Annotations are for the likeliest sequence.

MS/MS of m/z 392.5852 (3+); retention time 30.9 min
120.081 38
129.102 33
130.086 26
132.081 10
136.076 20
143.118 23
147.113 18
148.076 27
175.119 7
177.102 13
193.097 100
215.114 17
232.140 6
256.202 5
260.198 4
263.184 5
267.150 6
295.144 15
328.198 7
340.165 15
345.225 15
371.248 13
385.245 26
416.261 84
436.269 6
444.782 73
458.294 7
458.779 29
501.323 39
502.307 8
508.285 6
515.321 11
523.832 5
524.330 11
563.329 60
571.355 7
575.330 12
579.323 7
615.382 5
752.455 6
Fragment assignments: 147.113 y1 | 260.198 y2 | 263.184 b4²⁺ | 385.245 b6²⁺ | 458.779 b7²⁺ | 515.321 b8²⁺ | 129.102 y1-H2O | 130.086 y1-NH3 | 120.081 b2-NH3²⁺ | 752.455 b6-NH3
Sequence: RVIRPFFLK (very high)
Modifications: none; Chemical formula: C58H94N16O10; Calculated monoisotopic mass: 1174.7339 Da; Error: -0.1 ppm; Intensity explained: 24%; Cleavages seen: 4 of 8; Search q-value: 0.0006; Neutral mass: 1174.734 Da; Order taken from the database: R1-R4, P5-F6

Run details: Organism of origin: Equus caballus. The study examines how the proteome and transcriptome of the equine embryo change during maternal recognition of pregnancy. Embryos were collected by uterine flushing from mares on days 10 to 13 after ovulation, and proteins were compared mainly between small (≤5 mm) and large (≥7 mm) embryos. Conditions of this sample: material: embryo (conceptus). Enzyme: trypsin. Instrument used: Q Exactive HF. Fragmentation used: HCD.